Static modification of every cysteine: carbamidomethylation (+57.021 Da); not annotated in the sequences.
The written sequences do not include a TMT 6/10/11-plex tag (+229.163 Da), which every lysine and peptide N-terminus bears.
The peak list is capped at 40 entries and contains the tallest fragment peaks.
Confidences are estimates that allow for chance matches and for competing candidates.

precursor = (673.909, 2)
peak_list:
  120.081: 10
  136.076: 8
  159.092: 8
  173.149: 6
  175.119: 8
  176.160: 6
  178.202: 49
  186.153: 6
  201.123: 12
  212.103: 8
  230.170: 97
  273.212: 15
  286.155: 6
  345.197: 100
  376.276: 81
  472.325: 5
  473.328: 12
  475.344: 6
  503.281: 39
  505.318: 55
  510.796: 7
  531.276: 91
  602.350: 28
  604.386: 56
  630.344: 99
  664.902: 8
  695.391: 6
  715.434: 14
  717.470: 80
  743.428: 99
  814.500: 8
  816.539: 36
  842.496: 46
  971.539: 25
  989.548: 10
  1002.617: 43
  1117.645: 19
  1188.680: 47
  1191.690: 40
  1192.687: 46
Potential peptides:
  N[Deamidated]WVLVEK	99%
Monoisotopic mass: 1345.8011 Da
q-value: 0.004
Protein's organism: Mus musculus
Order not fixed by the main ion series: none
Ion assignments: 345.197 [b1]; 630.344 [b3]; 743.428 [b4]; 230.170 [tag ion]; 531.276 [b2]; 376.276 [y1]; 717.470 [y4]; 604.386 [y3]; 505.318 [y2]; 842.496 [b5]; 1002.617 [y6]; 503.281 [a2]; 816.539 [y5]; 602.350 [a3]; 971.539 [b6]; 715.434 [a4]; 664.902 [prec-18^2]; 814.500 [a5]; 159.092 [immonium W]; 286.155 [internal-WV]

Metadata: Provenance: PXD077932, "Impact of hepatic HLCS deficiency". The biological source of the sample is Mus musculus. Experimental condition: run type: fraction series; material: liver; genotype: Hlcs floxed; time: 24 h fasted; tmt mix: eGFP-injected control and iCre-injected Hlcs liver knockout; fraction: 7. Cleavage enzyme: trypsin. Setup: Orbitrap Fusion Lumos, HCD.